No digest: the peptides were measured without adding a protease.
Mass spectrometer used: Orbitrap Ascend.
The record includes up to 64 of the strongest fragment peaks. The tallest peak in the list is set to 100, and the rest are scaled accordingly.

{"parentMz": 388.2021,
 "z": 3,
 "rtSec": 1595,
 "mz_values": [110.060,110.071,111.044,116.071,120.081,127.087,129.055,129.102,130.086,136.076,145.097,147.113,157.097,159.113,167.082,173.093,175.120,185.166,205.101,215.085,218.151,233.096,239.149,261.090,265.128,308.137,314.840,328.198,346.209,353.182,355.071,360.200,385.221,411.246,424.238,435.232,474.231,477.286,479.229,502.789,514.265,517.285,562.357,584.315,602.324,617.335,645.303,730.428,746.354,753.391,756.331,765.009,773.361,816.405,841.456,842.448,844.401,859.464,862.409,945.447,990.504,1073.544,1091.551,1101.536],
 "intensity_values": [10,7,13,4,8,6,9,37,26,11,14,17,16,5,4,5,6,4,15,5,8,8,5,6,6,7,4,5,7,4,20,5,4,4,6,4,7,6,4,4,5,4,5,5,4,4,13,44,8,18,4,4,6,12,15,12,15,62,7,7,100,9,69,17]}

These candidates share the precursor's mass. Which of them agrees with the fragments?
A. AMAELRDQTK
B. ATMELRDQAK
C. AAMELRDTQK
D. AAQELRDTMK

Answer: B

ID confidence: confident, 99%
Peak labels: 129.102 (y1-H2O) | 130.086 (y1-NH3) | 145.097 (a2) | 147.113 (y1) | 173.093 (b2) | 205.101 (int TM-CO) | 215.085 (int TM-H2O) | 218.151 (y2) | 233.096 (int TM) | 261.090 (int ME) | 328.198 (y3-H2O) | 346.209 (y3) | 385.221 (int LRD) | 514.265 (int ELRD) | 617.335 (y5) | 730.428 (y6) | 841.456 (y7-H2O) | 842.448 (y7-NH3) | 859.464 (y7) | 945.447 (b8) | 990.504 (y8) | 1073.544 (y9-H2O) | 1091.551 (y9)